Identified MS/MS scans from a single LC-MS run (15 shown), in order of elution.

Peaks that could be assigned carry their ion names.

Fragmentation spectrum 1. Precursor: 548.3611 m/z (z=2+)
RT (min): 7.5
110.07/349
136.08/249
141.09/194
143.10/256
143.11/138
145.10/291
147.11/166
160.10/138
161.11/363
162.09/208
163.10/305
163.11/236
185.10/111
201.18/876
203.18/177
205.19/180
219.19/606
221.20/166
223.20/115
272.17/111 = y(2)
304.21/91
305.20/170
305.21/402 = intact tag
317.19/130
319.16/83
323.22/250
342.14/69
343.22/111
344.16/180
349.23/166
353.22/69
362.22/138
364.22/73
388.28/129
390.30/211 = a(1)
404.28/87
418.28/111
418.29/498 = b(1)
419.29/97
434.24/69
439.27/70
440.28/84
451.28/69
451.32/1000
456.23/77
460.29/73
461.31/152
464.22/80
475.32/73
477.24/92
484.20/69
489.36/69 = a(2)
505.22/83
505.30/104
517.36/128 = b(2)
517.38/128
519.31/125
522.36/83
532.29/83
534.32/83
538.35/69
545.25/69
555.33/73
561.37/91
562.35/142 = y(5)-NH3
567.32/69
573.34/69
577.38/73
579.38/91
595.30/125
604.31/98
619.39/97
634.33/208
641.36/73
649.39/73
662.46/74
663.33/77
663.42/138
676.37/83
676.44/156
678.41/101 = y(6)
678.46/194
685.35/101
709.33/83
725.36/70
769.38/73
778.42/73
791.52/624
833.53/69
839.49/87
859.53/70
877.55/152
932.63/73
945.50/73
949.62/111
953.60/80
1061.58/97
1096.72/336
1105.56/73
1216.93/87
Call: (+304.21)-LVLPPPR
Certainty: probable
Organism: Arachis hypogaea

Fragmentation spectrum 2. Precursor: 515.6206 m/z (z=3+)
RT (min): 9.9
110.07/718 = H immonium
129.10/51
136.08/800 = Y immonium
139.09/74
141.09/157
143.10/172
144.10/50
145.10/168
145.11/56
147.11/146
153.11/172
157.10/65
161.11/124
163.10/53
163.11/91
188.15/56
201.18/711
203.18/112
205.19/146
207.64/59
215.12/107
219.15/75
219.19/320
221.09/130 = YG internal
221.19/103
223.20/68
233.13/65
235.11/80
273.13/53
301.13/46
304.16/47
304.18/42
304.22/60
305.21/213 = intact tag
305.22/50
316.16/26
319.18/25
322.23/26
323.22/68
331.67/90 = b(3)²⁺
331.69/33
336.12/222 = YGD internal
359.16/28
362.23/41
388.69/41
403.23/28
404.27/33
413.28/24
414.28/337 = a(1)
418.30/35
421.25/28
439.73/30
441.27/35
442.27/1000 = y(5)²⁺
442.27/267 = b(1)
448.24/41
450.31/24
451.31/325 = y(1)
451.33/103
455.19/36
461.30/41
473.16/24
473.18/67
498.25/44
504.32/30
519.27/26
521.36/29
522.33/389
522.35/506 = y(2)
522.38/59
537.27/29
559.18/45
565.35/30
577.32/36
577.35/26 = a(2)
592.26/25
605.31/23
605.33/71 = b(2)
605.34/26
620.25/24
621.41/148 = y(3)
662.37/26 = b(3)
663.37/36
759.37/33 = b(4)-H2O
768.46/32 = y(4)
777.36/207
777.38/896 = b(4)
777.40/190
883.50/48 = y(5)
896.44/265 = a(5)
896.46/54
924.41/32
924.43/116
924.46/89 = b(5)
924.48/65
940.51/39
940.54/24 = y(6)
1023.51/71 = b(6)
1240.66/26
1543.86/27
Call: (+304.21)-HYGDFVAK(+304.21)
Certainty: secure

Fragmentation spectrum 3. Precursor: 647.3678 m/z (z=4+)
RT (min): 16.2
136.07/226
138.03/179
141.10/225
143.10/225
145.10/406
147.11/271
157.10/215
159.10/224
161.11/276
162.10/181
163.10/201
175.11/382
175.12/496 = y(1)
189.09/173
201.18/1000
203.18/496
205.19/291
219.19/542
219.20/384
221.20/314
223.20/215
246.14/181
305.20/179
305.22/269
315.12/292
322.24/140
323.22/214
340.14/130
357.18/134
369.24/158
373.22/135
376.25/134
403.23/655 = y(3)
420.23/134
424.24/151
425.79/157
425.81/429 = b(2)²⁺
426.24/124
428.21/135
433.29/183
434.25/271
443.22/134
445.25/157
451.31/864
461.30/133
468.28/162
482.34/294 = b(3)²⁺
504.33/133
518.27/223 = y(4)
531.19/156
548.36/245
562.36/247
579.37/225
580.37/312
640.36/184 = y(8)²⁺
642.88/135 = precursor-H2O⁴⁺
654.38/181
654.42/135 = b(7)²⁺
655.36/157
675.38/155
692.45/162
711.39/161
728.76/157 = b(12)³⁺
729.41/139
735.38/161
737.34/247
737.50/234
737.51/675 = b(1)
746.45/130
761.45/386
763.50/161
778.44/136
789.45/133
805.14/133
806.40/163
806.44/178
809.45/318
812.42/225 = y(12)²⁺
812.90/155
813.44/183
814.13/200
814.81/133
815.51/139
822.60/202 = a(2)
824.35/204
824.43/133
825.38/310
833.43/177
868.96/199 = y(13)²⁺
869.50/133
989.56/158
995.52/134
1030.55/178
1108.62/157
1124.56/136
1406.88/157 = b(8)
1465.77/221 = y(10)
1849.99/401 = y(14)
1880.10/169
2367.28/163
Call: (+304.21)-K(+304.21)LLGTGEVTK(+304.21)EDIDR
Certainty: secure
Organism: Arachis hypogaea

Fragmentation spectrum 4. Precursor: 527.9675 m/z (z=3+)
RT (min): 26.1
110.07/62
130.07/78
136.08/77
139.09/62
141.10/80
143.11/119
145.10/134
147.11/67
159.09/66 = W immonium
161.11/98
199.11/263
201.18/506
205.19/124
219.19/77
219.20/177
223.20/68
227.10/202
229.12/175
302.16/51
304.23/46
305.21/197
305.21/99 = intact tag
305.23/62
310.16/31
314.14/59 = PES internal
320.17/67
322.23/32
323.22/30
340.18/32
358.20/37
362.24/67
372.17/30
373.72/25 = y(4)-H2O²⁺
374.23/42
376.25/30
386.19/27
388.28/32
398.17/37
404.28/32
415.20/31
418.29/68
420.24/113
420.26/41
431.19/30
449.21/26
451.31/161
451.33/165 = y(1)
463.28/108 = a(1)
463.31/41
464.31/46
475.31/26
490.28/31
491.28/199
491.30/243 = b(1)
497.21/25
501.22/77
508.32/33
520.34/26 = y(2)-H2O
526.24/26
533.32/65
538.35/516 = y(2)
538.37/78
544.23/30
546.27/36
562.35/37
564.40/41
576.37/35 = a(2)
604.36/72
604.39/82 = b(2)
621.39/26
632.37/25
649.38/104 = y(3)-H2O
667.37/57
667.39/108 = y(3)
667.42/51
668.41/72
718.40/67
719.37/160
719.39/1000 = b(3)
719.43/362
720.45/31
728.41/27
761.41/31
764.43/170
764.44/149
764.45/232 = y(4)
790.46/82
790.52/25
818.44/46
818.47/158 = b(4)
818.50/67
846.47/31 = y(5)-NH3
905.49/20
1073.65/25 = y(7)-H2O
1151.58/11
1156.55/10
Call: (+304.21)-WLDVPESK(+304.21)
Certainty: secure

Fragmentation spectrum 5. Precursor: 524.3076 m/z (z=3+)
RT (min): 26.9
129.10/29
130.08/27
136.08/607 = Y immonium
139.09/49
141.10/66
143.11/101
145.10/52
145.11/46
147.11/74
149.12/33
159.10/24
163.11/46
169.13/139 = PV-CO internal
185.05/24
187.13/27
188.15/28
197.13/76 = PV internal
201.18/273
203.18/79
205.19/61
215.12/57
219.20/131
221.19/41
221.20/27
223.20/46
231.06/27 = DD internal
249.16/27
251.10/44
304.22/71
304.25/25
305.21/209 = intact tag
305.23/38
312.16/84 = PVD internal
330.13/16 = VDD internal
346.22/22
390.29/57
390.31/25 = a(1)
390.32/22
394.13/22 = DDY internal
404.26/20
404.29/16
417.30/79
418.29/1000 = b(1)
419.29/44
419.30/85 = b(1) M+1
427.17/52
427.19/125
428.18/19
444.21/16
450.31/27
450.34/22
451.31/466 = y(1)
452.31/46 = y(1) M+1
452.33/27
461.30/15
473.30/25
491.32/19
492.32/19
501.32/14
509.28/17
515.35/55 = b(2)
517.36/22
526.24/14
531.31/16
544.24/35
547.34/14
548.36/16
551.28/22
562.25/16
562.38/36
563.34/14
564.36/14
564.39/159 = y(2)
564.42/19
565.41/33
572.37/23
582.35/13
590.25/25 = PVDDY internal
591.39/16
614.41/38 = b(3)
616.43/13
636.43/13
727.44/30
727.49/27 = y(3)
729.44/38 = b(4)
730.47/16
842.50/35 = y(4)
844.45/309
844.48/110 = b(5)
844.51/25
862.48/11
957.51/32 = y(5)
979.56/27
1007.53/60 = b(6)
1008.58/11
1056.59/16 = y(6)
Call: (+304.21)-LPVDDYLK(+304.21)
Certainty: secure

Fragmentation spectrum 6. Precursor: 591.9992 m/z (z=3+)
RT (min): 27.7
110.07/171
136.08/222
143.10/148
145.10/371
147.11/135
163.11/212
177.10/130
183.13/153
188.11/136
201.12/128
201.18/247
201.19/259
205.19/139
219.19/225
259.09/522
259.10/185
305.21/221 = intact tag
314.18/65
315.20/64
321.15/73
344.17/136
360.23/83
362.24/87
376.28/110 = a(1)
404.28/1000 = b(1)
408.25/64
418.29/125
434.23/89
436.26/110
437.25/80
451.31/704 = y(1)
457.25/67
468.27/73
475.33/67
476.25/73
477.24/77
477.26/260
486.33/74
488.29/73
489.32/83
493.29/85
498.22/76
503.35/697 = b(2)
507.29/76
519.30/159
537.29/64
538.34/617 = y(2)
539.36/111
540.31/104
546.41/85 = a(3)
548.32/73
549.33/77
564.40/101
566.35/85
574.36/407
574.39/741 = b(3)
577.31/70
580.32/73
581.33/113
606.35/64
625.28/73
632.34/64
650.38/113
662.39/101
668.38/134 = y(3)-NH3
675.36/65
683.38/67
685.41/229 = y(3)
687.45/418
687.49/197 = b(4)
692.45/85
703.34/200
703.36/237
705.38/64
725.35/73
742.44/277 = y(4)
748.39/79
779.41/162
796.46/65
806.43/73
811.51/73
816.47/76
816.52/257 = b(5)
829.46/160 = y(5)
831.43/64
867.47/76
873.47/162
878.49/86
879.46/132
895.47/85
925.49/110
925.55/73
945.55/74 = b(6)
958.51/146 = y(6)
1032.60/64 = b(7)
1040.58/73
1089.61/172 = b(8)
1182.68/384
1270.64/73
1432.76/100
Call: (+304.21)-VVAIEESGFSK(+304.21)
Certainty: secure

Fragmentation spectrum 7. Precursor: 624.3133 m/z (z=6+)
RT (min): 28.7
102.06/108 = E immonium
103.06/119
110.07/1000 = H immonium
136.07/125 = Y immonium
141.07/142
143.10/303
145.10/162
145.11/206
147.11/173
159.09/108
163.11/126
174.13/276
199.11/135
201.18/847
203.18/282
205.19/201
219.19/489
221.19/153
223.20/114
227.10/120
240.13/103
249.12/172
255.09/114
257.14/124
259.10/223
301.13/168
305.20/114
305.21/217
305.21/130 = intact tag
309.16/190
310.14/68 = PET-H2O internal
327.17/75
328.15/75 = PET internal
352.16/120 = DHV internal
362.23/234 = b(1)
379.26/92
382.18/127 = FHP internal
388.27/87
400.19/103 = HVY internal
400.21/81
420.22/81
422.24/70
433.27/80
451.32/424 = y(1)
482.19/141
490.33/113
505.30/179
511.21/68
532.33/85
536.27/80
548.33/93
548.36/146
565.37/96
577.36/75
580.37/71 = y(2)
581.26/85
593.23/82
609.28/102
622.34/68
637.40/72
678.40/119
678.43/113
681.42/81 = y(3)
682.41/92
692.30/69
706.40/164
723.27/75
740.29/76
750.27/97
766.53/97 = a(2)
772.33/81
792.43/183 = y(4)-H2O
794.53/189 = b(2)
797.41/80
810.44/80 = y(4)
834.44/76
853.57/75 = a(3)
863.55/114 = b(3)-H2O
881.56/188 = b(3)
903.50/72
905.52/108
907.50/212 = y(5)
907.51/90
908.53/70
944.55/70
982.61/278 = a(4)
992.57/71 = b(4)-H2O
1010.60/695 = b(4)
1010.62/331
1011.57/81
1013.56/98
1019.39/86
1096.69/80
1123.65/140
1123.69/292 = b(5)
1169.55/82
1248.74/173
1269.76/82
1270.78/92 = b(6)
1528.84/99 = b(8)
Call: (+304.21)-GK(+304.21)SELFEEAGEDHVYHIFHPETEK(+304.21)
Certainty: secure

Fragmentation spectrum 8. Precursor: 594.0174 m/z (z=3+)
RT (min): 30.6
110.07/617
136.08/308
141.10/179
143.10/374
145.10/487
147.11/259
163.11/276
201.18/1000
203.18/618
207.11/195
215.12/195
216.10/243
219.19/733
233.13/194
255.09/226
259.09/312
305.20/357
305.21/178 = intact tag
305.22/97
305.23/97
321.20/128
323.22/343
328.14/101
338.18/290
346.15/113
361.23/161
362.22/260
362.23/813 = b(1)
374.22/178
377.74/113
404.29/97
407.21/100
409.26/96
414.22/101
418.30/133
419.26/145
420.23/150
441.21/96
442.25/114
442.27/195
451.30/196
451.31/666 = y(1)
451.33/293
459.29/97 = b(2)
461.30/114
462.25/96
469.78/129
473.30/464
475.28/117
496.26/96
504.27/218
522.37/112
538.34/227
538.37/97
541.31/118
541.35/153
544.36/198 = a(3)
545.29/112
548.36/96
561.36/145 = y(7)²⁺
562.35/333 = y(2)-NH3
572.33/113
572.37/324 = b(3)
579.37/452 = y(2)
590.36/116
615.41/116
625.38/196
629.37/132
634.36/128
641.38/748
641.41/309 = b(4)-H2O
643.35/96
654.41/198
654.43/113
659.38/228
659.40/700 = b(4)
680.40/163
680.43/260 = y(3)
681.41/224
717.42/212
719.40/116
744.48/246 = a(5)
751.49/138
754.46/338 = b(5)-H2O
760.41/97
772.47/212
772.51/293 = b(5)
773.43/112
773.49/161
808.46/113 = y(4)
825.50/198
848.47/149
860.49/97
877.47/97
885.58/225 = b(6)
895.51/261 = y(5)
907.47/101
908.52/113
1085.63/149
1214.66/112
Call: (+304.21)-GPLSLLSQTQK(+304.21)
Certainty: secure
Organism: Arachis hypogaea

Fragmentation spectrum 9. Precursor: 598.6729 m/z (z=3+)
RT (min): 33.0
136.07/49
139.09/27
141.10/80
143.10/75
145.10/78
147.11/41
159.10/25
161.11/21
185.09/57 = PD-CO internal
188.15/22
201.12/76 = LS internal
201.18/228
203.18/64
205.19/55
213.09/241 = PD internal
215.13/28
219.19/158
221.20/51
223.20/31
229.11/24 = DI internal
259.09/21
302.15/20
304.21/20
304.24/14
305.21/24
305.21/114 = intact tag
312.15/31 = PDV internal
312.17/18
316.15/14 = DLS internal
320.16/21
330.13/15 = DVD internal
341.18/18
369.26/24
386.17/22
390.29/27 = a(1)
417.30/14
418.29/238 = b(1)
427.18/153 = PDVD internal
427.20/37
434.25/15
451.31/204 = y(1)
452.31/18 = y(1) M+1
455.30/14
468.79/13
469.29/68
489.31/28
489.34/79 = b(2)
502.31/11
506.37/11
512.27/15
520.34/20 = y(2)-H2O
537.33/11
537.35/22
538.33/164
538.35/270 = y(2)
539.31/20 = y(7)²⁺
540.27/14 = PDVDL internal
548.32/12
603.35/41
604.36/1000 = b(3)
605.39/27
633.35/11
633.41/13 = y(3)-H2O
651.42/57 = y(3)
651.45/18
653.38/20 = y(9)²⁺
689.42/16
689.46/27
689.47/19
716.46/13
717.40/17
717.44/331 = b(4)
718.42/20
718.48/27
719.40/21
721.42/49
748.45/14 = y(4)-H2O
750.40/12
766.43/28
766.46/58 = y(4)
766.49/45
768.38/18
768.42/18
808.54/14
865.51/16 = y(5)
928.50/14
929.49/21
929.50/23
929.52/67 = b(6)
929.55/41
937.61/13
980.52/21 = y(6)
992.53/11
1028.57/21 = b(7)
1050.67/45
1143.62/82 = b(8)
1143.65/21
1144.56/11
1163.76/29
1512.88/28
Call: (+304.21)-IADIPDVDLSK(+304.21)
Certainty: secure

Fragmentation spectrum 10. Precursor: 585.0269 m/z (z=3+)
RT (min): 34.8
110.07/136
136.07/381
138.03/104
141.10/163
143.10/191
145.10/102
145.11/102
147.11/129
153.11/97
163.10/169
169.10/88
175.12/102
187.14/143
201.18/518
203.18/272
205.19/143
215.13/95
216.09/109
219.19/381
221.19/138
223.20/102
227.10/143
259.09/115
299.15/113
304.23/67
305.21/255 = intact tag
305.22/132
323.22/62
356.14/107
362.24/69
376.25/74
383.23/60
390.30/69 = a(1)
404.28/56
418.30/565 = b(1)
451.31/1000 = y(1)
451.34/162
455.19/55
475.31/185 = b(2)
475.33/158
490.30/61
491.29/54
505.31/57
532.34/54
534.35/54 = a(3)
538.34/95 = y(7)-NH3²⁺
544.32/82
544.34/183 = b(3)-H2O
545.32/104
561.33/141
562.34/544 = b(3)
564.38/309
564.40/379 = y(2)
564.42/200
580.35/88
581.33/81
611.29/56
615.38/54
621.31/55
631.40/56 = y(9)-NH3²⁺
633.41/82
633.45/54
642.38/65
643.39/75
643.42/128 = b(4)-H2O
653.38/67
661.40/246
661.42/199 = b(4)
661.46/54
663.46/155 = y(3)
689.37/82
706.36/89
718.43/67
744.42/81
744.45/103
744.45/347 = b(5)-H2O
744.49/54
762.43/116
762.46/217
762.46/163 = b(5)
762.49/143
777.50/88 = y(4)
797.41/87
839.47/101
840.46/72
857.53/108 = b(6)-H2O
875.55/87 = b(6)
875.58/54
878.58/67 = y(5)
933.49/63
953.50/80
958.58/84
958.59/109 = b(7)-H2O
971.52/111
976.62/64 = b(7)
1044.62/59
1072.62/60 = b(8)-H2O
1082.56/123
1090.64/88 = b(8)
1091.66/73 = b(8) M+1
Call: (+304.21)-IGSVTLTNVLK(+304.21)
Certainty: secure

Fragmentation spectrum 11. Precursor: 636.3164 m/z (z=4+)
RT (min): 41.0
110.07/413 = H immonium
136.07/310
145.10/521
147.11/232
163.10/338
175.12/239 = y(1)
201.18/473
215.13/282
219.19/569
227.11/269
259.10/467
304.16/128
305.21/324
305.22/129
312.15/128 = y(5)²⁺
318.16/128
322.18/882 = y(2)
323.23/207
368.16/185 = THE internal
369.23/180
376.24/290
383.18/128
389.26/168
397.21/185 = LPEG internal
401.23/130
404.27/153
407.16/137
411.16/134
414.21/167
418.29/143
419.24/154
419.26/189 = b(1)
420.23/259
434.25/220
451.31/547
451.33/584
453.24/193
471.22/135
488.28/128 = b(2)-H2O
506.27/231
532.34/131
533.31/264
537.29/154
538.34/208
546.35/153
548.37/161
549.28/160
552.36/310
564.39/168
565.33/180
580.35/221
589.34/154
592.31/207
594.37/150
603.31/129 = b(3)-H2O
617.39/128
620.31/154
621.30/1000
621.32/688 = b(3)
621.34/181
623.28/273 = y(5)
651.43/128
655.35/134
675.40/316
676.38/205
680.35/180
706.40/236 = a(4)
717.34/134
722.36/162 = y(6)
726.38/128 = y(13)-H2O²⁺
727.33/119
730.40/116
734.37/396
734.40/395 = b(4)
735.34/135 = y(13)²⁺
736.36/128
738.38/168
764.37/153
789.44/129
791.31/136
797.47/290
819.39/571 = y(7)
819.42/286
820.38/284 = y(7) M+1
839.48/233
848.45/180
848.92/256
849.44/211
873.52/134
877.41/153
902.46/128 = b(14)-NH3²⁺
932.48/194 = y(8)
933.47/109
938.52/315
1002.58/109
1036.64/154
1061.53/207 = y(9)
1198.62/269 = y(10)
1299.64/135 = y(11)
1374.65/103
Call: (+304.21)-NSDILPEGLTHELPVADDFR
Certainty: secure
Organism: Arachis hypogaea

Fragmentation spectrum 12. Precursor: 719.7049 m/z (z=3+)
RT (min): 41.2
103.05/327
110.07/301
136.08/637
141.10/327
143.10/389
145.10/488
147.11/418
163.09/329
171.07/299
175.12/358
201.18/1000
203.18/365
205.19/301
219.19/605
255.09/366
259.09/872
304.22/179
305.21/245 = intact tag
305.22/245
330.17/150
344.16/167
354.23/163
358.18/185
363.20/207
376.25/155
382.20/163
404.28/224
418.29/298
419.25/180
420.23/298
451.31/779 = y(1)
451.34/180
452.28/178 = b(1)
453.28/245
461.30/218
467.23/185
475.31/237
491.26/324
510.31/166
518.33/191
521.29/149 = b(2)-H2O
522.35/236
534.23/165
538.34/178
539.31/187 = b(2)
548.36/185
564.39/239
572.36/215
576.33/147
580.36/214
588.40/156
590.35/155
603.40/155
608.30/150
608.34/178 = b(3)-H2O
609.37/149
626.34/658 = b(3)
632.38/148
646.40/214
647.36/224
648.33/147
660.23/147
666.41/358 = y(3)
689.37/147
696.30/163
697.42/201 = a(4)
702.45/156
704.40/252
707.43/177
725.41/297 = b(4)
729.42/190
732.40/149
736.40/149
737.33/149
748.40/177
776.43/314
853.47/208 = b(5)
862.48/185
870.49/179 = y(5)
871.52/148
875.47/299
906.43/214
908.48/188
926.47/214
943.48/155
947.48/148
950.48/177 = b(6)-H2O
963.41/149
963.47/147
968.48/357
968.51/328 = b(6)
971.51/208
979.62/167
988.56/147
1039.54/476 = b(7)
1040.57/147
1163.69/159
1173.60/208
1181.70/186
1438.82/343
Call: (+304.21)-FSSVQDAFTGFTNK(+304.21)
Certainty: secure

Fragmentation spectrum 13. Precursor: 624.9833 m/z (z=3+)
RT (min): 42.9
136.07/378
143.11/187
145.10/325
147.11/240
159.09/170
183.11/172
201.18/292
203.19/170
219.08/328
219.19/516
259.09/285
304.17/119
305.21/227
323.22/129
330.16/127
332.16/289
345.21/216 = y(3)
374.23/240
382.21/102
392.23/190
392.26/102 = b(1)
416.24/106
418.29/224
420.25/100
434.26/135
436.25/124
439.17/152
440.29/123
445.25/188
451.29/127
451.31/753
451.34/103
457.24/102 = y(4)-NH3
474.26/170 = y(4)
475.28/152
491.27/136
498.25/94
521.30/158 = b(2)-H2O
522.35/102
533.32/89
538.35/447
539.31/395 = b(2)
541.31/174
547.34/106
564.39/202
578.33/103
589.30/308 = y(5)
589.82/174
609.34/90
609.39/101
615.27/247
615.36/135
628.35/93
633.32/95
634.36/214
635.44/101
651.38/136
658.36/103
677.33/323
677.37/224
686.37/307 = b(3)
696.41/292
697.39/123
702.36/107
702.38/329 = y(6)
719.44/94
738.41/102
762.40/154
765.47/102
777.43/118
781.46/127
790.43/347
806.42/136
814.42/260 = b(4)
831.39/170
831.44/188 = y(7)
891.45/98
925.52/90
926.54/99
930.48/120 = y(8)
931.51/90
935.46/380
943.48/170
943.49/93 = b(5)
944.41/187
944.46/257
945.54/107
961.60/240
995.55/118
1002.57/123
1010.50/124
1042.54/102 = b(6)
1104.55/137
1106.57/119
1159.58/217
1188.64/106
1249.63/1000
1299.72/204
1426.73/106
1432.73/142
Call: (+304.21)-SFFQEVEIDELGR
Certainty: probable
Organism: Arachis hypogaea

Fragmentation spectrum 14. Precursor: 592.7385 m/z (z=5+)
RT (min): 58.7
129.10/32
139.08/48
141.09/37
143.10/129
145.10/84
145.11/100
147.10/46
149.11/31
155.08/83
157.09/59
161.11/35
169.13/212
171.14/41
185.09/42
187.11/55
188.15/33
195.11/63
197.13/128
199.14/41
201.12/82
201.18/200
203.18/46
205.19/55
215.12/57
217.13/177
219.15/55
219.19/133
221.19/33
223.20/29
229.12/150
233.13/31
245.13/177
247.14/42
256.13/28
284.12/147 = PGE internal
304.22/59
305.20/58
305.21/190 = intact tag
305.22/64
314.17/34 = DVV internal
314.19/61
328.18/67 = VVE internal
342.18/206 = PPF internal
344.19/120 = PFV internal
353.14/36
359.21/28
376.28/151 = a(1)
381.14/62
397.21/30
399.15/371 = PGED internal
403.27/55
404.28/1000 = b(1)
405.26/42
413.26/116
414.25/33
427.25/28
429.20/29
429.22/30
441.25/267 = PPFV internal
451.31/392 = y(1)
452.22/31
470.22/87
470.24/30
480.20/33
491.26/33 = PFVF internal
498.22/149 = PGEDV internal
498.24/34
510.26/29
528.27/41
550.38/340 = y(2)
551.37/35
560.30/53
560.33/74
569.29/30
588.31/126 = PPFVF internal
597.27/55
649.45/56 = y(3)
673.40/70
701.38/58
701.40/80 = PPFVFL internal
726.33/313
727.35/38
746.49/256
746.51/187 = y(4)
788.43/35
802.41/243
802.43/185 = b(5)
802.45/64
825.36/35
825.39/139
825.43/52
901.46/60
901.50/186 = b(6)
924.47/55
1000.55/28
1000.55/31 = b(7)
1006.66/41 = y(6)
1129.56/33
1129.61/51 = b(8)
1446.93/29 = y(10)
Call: (+304.21)-VPGEDVVEVVVSPPFVFLPVVK(+304.21)
Certainty: secure

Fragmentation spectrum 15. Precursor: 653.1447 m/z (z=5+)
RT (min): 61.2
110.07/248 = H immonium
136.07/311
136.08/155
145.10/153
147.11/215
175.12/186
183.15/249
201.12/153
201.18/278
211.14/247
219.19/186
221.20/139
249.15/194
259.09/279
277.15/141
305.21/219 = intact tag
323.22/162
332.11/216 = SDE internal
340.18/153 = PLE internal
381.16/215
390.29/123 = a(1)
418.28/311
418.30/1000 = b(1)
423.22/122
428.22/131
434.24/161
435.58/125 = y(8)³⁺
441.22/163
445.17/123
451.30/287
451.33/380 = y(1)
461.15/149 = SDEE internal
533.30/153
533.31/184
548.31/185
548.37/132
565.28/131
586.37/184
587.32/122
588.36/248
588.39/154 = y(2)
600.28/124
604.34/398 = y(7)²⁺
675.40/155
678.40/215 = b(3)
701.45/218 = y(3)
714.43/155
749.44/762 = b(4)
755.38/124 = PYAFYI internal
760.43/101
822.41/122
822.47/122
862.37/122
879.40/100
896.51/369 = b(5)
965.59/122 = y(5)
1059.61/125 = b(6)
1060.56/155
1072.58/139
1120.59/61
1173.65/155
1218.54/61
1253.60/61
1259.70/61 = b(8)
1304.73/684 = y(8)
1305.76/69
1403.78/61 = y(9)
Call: (+304.21)-LPYAFYISDEELLVPLETYLHK(+304.21)
Certainty: secure
Organism: Arachis hypogaea

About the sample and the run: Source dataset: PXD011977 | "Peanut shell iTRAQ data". Sample from Arachis hypogaea. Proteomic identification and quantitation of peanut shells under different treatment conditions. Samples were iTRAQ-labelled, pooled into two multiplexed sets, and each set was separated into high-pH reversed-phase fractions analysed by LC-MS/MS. Conditions of this sample: run type: fraction series; material: shell; extract: high-pH reversed-phase peptide fraction; itraq channels: mixed treatment conditions. Digestion enzyme: trypsin. The mass spectrometer used for acquisition was TripleTOF 5600.